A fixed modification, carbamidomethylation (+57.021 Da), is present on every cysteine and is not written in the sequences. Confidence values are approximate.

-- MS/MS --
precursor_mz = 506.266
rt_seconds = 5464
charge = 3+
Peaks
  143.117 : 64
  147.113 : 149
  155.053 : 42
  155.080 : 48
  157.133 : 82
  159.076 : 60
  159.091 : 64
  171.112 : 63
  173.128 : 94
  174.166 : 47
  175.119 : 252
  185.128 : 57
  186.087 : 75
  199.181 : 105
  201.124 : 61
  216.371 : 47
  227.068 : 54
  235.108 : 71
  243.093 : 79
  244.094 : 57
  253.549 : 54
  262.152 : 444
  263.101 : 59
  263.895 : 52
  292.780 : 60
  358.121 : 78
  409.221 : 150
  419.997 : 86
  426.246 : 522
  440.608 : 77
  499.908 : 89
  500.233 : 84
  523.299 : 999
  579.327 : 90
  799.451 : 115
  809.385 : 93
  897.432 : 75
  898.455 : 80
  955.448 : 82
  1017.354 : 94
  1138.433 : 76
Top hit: IQEM[+15.9949]SIYIPPGPR (90%)
PTMs: oxidation on M4
Molecular formula: C68H109N17O20S
Calculated monoisotopic mass: 1515.7756 Da
Matched intensity: 53%
Bonds covered: 4 of 12
Protein's organism: Bdellovibrio bacteriovorus
Observed mass: 1515.776 Da
Peak assignments: y1 (175.119) | y4 (426.246) | y5 (523.299) | y5^2 (262.152) | y7 (799.451) | y4-NH3 (409.221) | int(PG) (155.080) | int(SI-CO) (173.128) | int(SI) (201.124)

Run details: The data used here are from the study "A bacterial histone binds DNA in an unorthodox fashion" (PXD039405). Sample conditions: organism: Bdellovibrio bacteriovorus; material: cells; extract: whole cell extract; method: Q Exactive, HCD, 120 min gradient. The enzyme used for digestion was trypsin. Tandem mass spectra were obtained by HCD.